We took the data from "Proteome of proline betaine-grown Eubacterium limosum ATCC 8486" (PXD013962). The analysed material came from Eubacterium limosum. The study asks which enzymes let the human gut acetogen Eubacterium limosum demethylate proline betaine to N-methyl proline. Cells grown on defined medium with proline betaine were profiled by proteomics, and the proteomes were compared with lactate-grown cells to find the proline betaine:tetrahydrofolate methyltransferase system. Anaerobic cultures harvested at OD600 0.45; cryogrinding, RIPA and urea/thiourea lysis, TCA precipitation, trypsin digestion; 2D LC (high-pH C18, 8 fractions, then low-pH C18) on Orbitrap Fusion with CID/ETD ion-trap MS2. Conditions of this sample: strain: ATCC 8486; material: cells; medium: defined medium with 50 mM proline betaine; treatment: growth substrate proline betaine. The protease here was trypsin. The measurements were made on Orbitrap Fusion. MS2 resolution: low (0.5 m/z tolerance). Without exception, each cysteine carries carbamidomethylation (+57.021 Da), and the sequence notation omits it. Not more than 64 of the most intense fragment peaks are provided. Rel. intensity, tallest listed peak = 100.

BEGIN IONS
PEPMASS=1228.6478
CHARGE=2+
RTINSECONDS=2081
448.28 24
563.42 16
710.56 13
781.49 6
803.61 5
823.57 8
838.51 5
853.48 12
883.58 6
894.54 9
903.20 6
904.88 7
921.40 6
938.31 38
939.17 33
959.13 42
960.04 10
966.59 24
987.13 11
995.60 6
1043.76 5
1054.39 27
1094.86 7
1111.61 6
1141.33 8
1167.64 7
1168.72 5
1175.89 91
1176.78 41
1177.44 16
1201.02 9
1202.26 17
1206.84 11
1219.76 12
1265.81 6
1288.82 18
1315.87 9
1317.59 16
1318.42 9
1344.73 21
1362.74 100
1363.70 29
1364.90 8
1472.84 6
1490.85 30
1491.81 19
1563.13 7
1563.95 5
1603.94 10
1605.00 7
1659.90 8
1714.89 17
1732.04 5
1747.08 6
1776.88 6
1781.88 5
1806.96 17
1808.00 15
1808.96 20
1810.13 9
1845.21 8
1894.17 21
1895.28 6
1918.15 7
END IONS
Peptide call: YADVYLQIKPGTNVALFN[+0.9840]GLMK (95%)
Modified residues: deamidation on N18; Backbone bonds with an ion: 13 of 21; Measured neutral mass: 2455.281 Da; Residues whose order the peaks leave open: Y1-A2, V4-Y5, G11-V14, G19-K22
Fragment ions: 448.28 [y4], 563.42 [y5], 710.56 [y6], 823.57 [y7], 894.54 [y8], 1265.81 [y12], 1362.74 [y13], 1490.85 [y14], 1603.94 [y15], 1732.04 [y16], 1845.21 [y17], 1054.39 [y19++], 1111.61 [y20++], 853.48 [b7], 966.59 [b8], 1094.86 [b9], 1747.08 [b16], 1894.17 [b17], 1344.73 [y13-H2O], 1472.84 [y14-H2O], 995.60 [y18-H2O++], 1219.76 [precursor-H2O++], 1363.70 [y13 M+1], 1491.81 [y14 M+1], 1605.00 [y15 M+1], 1895.28 [b17 M+1]